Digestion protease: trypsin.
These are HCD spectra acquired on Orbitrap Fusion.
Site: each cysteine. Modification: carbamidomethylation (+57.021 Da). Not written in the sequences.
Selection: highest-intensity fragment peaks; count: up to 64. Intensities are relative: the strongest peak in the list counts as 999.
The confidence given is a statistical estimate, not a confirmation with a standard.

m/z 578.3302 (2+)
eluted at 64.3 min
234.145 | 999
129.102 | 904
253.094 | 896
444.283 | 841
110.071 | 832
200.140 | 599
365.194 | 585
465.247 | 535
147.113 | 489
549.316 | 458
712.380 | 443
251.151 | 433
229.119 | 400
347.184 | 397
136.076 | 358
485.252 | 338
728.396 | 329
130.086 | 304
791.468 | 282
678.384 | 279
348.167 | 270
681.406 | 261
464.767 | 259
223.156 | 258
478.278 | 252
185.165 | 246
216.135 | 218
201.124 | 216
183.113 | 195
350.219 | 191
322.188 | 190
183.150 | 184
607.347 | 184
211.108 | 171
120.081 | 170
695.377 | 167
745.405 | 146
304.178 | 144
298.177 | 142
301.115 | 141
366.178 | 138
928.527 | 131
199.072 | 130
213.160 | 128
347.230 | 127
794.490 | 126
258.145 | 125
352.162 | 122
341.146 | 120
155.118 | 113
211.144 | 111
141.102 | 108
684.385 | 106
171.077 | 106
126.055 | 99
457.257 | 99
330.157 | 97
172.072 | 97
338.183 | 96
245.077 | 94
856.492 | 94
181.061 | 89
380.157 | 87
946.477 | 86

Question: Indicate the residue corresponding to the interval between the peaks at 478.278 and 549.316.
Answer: The gap is 71.038, which matches alanine (A), residue mass 71.037.

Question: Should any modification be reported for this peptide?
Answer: None to report.

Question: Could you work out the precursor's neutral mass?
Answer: By the relation M = (m/z − 1.00728) × 2, M is 1154.646 Da.

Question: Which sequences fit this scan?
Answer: NIHLAYPISK (99%)

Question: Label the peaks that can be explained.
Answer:
* 110.071 = immonium H
* 129.102 = y1-H2O
* 130.086 = y1-NH3
* 136.076 = immonium Y
* 147.113 = y1
* 183.113 = IS-H2O internal
* 183.150 = PI-CO internal
* 200.140 = a2
* 201.124 = IS internal
* 211.108 = b2-NH3
* 211.144 = PI internal
* 216.135 = y2-H2O
* 223.156 = IH-CO internal
* 234.145 = y2
* 251.151 = IH internal
* 298.177 = PIS internal
* 304.178 = y5++
* 322.188 = HLA internal
* 347.184 = b3-H2O
* 347.230 = y3
* 348.167 = b3-NH3
* 365.194 = b3
* 444.283 = y4
* 464.767 = y8++
* 478.278 = b4
* 485.252 = HLAY internal
* 549.316 = b5
* 607.347 = y5
* 678.384 = y6
* 684.385 = a6
* 712.380 = b6
* 791.468 = y7
* 928.527 = y8

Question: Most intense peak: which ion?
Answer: mz=234.145; ion=y2; description=the last 2 residues (SK), charge 1+

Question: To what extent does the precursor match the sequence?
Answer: Since the calculated m/z is 578.3297, the error works out to +0.9 ppm.

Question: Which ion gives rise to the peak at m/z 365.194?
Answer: The peak at m/z 365.194 belongs to b3, i.e. the first 3 residues (NIH), charge 1+.